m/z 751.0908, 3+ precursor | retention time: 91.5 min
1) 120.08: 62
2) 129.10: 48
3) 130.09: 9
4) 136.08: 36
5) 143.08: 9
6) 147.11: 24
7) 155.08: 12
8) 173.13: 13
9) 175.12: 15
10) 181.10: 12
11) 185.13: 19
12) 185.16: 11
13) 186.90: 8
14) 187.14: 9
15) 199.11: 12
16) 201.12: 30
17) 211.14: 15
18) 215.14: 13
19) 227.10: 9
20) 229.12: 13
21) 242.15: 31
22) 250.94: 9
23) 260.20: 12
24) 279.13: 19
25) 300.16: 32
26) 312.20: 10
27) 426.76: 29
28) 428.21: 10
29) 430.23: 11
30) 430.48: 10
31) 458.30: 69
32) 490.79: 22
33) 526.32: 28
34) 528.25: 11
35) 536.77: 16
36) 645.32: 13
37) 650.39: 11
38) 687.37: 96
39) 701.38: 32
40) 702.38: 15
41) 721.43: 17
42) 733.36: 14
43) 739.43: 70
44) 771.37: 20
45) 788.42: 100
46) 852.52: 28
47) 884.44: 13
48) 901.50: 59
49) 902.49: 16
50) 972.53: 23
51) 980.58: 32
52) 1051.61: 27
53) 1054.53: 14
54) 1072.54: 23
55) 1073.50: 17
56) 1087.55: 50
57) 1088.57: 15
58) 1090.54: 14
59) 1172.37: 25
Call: IPIVTGSALQALDAISNEPTLK
Assignment confidence: 0.99
Mods: none
Molecular formula: C100H171N25O33
Theoretical neutral mass: 2250.2471 Da
Precursor error: +1.5 ppm
Intensity explained: 57%
Backbone bonds with an ion: 13 of 21
Protein match: Elongation factor Tu (tufA, A0A6B7IKU5)
Residues: 168-189
Neutral mass: 2250.251 Da
Peptide ends: one end was not made by the enzyme
Stretches of unproven order: I1-P2, I3-A8, N17-E18, P19-T20
Peak identities:
  129.10 y1-H2O+
  130.09 y1-NH3+
  147.11 y1+
  173.13 int. VT-CO
  181.10 int. PT-H2O
  185.13 int. AL
  187.14 int. TL-CO
  199.11 int. PT
  201.12 int. VT
  211.14 b2+
  215.14 int. TL
  229.12 int. LD
  242.15 int. LQ
  260.20 y2+
  300.16 int. ALD
  428.21 int. QALD
  458.30 y4+
  650.39 b7-H2O+
  701.38 y6+
  721.43 b8-H2O+
  739.43 b8+
  788.42 y7+
  852.52 b9+
  901.50 y8+
  972.53 y9+
  980.58 b10+
  1051.61 b11+
  1087.55 y10+

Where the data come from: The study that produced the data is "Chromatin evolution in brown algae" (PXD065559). The study surveys histone post-translational modifications across brown algae and an outgroup to trace chromatin evolution. Histones from fertile gametophytes of several species were profiled by mass spectrometry to identify modifications, alongside ChIP-seq and RNA-seq. Nuclei isolation and acid extraction of histones, TCA precipitation, short run on 14% SDS-PAGE, in-gel trypsin digestion; nanoLC-MS/MS on C18 with Orbitrap Astral (DDA, HCD) or Orbitrap Exploris 480. Conditions of this sample: organism: Undaria pinnatifida; medium: Provasoli enriched seawater; extract: acid-extracted histones, in-gel trypsin digest; method: Orbitrap Astral, data-dependent acquisition. The protein sample was treated with trypsin for digestion. How were the ions fragmented? By HCD.